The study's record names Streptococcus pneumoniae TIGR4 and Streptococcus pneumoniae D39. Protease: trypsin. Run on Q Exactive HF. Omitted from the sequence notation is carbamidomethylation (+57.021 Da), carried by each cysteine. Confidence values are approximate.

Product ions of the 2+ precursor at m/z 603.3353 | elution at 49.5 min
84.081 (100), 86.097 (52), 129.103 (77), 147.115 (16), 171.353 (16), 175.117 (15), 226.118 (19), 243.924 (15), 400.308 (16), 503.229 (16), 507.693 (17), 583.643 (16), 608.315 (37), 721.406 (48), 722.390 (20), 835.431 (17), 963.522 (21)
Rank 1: KNEIIAQYAR (confidence 0.90)
Mods: none | Precursor error: -0.3 ppm | Share of listed intensity explained: 56% | Bonds covered: 4 of 9 | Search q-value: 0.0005 | Protein match: Small ribosomal subunit protein uS15 (rpsO, Q04JE2) | Species: Streptococcus pneumoniae | Measured neutral mass: 1204.656 Da | Residues the ladder does not order: K1-N2, E3-I4, A6-A9
Peak annotations: 84.081: immonium K-NH3 | 86.097: immonium L/I | 175.117: y1 | 226.118: b2-NH3 | 608.315: y5 | 721.406: y6 | 963.522: y8